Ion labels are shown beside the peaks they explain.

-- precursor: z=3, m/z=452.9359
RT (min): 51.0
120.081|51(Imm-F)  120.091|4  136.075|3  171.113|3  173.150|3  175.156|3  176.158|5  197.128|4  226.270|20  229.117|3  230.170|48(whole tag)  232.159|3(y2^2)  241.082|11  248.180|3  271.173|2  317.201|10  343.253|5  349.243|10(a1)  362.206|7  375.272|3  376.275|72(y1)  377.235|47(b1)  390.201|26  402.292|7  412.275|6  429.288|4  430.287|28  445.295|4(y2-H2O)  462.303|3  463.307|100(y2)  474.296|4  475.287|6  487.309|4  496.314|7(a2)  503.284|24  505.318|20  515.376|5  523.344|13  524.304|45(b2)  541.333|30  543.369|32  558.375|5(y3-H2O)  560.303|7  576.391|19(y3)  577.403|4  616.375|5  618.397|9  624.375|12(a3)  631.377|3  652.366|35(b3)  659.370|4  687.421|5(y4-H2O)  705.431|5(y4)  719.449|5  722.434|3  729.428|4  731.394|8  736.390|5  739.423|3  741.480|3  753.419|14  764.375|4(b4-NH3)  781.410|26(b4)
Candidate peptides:
1. [TMT6plex]-FFQELSK[TMT6plex]: 99%
Modifications: a TMT 6/10/11-plex tag on the N-terminus and a TMT 6/10/11-plex tag on K7; Calculated monoisotopic mass: 1355.7855 Da; Intensity explained: 57%; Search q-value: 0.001; From protein: N-terminal kinase-like protein (SCYL1, Q96KG9); Residues: 293-299; Precursor neutral mass: 1355.786 Da; Order taken from the database: none

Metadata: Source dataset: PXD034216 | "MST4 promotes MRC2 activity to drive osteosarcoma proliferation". Sampled organism(s): Homo sapiens. Recorded for this sample: strain: SaOS-2; material: osteosarcoma cells; tmt mix: MST4 overexpression and empty vector control, three replicates each. Proteins were proteolysed with trypsin. MS instrument: Orbitrap Fusion | fragmentation: HCD.